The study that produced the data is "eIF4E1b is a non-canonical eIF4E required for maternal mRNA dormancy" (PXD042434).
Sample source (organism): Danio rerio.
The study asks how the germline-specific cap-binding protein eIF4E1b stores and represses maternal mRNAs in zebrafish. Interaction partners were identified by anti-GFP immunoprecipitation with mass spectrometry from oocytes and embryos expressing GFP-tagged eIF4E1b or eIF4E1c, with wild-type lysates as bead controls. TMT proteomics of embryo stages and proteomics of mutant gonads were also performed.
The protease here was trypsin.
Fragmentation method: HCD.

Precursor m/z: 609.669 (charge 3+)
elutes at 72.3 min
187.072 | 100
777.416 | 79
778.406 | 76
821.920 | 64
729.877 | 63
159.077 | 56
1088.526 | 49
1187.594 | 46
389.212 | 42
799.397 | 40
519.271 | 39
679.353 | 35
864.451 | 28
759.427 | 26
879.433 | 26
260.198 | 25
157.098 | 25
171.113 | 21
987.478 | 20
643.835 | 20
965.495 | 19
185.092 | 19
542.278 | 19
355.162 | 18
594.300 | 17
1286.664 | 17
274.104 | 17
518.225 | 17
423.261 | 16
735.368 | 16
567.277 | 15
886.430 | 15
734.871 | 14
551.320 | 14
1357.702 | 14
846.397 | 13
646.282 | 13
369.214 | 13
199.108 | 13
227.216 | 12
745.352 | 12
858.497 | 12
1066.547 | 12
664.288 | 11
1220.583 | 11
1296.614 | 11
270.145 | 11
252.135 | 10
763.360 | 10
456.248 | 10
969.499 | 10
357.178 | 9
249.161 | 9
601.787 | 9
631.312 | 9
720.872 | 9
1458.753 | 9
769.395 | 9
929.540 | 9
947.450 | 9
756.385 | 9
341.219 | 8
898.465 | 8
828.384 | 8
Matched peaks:
| m/z | ion |
|---|---|
| 643.835 | y12(2+) |
| 679.353 | y13(2+) |
| 759.427 | y7 |
| 799.397 | b7 |
| 858.497 | y8 |
| 898.465 | b8 |
| 929.540 | y9 |
| 969.499 | b9 |
| 1286.664 | y12 |
| 1357.702 | y13 |
Possible identities: {"KNINAEEVAVGDLVEVK": "90%"}
Formula: C79H135N21O28 | Monoisotopic mass: 1825.9785 Da | Explained intensity: 13% | Bonds covered: 6 of 16 | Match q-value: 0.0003 | Protein: Sodium/potassium-transporting ATPase subunit alpha (atp1a1a.1, Q9DGL6) | Residues: 181-197 | Organism: Danio rerio | Order not shown by the fragments: K1-N4, G11-K17